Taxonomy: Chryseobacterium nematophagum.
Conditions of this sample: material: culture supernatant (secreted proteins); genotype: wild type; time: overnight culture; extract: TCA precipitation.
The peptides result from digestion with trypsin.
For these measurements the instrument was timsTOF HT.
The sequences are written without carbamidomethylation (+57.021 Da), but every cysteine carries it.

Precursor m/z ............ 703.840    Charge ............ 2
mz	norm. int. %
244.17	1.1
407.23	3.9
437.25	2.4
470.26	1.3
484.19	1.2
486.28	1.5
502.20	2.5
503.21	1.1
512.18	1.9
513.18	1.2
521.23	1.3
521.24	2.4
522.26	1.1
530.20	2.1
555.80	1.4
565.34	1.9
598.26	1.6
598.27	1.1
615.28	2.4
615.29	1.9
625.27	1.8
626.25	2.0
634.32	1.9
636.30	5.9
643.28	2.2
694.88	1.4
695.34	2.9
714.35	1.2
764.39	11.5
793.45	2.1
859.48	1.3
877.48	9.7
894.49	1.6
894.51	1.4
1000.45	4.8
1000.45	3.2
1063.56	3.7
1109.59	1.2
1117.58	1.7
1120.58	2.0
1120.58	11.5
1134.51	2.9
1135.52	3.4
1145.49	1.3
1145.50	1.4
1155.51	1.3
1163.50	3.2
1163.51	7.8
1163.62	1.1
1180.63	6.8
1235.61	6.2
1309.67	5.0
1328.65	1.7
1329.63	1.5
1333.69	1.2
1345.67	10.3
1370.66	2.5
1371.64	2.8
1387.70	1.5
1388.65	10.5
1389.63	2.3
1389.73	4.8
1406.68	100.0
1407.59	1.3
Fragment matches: 244.17 is y(2) | 407.23 is y(3) | 522.26 is y(4) | 636.30 is y(5) | 764.39 is y(6) | 877.48 is y(7) | 1063.56 is y(8) | 1120.58 is y(9) | 1235.61 is y(10) | 530.20 is b(5) | 643.28 is b(6) | 1000.45 is b(9) | 1163.51 is b(10) | 859.48 is y(7)-H2O | 512.18 is b(5)-H2O | 513.18 is b(5)-NH3 | 625.27 is b(6)-H2O | 626.25 is b(6)-NH3 | 1145.50 is b(10)-H2O | 502.20 is a(5) | 615.29 is a(6) | 1135.52 is a(10) | 1406.68 is precursor | 521.23 is internal-KNDY
First choice: GNDGWIKNDYPK
Reliability: 0.99
Elemental formula: C63H91N17O20
Matched intensity: 62%
Cleavages seen: 9 of 11
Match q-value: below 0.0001
Protein match: Streptolysin O (D1632_04100, A0A3M7LEK3)